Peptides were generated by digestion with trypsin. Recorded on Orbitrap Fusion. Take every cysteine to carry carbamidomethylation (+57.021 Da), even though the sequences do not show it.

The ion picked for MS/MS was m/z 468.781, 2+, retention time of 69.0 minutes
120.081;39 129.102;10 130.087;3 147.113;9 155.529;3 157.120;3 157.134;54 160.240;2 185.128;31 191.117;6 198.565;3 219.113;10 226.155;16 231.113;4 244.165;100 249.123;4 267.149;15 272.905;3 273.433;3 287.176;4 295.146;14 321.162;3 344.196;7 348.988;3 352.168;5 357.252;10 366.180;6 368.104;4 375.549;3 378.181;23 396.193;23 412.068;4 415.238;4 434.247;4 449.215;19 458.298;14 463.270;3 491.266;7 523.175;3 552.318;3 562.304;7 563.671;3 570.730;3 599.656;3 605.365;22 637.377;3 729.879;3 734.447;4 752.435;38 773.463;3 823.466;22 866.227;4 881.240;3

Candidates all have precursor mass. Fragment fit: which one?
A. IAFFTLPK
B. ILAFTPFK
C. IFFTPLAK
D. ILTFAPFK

Answer A: IAFFTLPK. The b and y ions that match come to 8 for A, 2 for B, 2 for C and 2 for D.

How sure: confident
Peaks accounted for: immonium F (120.081) | y1-H2O (129.102) | y1-NH3 (130.087) | y1 (147.113) | a2 (157.134) | b2 (185.128) | internal AF-CO (191.117) | internal AF (219.113) | y2-H2O (226.155) | internal FT-H2O (231.113) | y2 (244.165) | internal FT (249.123) | internal FF-CO (267.149) | internal FF (295.146) | y3 (357.252) | internal AFF (366.180) | internal FFT-H2O (378.181) | internal FFT (396.193) | y4 (458.298) | b5-H2O (562.304) | y5 (605.365) | y6 (752.435) | y7 (823.466)